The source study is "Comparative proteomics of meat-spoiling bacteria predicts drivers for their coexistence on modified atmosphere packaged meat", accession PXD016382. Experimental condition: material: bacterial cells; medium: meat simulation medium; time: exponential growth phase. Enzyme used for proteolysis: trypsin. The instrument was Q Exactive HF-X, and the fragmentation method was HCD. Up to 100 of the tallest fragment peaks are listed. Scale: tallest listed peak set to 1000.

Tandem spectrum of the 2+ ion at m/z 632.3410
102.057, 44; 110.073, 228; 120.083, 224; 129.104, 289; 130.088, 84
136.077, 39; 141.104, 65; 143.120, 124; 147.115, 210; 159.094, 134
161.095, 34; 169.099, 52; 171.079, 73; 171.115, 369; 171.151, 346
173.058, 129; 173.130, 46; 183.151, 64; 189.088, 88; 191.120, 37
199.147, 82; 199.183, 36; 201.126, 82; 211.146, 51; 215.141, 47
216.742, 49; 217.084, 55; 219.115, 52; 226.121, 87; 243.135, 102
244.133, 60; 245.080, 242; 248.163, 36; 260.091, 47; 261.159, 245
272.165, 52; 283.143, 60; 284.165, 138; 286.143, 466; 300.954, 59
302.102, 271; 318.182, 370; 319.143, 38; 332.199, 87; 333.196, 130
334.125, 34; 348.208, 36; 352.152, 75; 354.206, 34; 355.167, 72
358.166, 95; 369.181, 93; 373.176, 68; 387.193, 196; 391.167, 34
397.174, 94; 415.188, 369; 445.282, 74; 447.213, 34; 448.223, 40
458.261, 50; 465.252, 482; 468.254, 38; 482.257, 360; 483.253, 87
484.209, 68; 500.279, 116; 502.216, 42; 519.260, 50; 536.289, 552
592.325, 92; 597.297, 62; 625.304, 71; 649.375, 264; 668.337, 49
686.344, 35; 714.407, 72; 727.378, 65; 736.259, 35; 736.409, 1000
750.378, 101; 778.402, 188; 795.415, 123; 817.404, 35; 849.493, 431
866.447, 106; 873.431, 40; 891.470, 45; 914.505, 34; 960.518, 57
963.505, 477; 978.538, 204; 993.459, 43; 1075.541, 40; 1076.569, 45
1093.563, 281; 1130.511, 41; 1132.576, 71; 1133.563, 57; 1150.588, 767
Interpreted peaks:
147.115,y(1) +K
261.159,y(2) +N
318.182,y(3) +G
465.252,y(4) +F
536.289,y(5) +A
649.375,y(6) +I
736.409,y(7) +S
849.493,y(8) +L
978.538,y(9) +E
1093.563,y(10) +D
1150.588,y(11) +G
171.115,b(2) +IG
286.143,b(3) +D
415.188,b(4) +E
129.104,y(1)-H2O
130.088,y(1)-NH3
244.133,y(2)-NH3
448.223,y(4)-NH3
519.260,y(5)-NH3
1132.576,y(11)-H2O
1133.563,y(11)-NH3
397.174,b(4)-H2O
597.297,b(6)-H2O
143.120,a(2)
387.193,a(4)
173.058,int GD
173.130,int LS-CO
191.120,int AF-CO
201.126,int LS
215.141,int EL-CO
217.084,int DE-CO
219.115,int AF
243.135,int EL
245.080,int DE
272.165,int SIA
302.102,int GDE
319.143,int FGN
332.199,int IAF
358.166,int DEL
102.057,imm(E)
120.083,imm(F)
Peptide matches:
  IGDELSIAFGNK (prob. 99%)
Calculated monoisotopic mass: 1262.6507 Da
Precursor mass error: +13.3 ppm
Bond coverage: 11 of 11
Measured neutral mass: 1262.667 Da
Order taken from the database: none